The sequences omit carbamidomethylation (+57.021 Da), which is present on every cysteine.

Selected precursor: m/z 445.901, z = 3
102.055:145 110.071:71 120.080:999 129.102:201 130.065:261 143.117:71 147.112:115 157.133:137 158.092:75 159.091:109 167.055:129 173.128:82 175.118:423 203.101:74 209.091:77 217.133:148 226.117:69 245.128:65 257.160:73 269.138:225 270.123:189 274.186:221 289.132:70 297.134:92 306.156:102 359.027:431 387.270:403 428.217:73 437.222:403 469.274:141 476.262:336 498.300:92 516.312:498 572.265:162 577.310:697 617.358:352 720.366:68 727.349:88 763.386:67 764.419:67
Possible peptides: {"NKEAEFTELVR": 0.98}
Elemental formula: C58H94N16O20
Calculated mass: 1334.6830 Da
Backbone bonds with an ion: 6 of 10
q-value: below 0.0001
Observed mass: 1334.681 Da
Residues the ladder does not order: N1-E5
Identified fragments:
102.055: imm. E
120.080: imm. F
158.092: y1-17
175.118: y1
226.117: b2-17
257.160: y2-17
274.186: y2
387.270: y3
498.300: y4-18
516.312: y4
572.265: b5
617.358: y5

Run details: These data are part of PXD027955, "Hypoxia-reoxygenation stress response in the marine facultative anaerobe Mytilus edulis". The sample analysed here came from Mytilus edulis. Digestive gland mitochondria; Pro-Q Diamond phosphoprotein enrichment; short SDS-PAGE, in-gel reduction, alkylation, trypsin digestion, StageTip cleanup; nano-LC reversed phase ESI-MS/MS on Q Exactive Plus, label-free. Conditions of this sample: material: digestive gland mitochondria; extract: phosphoprotein enrichment; treatment: normoxic control. The proteins were cleaved with trypsin.